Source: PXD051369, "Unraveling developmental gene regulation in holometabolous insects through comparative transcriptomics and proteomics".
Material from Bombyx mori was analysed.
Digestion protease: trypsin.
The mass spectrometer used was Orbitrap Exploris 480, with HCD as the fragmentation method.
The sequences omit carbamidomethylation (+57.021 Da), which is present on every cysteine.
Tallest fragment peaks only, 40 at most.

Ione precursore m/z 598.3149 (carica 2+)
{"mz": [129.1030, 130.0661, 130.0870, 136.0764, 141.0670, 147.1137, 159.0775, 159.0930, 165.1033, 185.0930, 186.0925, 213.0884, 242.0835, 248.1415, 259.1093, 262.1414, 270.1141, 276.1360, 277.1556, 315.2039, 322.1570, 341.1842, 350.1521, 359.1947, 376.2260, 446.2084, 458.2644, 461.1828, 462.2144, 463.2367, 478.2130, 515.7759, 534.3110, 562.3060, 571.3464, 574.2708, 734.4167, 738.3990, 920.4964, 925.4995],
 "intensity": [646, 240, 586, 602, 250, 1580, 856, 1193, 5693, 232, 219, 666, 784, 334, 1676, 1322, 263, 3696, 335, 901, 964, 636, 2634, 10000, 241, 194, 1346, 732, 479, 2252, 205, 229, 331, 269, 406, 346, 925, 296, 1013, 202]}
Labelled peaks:
147.1137  y(1)
262.1414  y(2)
359.1947  y(3)
458.2644  y(4)
571.3464  y(5)
734.4167  y(6)
920.4964  y(7)
276.1360  b(2)
462.2144  b(3)
129.1030  y(1)-H2O
130.0870  y(1)-NH3
341.1842  y(3)-H2O
515.7759  y(8)-H2O++
259.1093  b(2)-NH3
248.1415  a(2)
185.0930  internal PD-CO
213.0884  internal PD
277.1556  internal YL
322.1570  internal WY-CO
350.1521  internal WY
376.2260  internal YLV
463.2367  internal WYL
478.2130  internal QWY
562.3060  internal WYLV
136.0764  Imm-Y
159.0930  Imm-W
First choice: FQWYLVPDK (99%)
Calculated monoisotopic mass: 1194.6073 Da | Mass error: +6.6 ppm | Share of listed intensity explained: 75% | From protein: 30K protein 24 (101735775, H9B457) | Protein positions: 181-189 | Taxon: Bombyx mori | Order not shown by the fragments: F1-Q2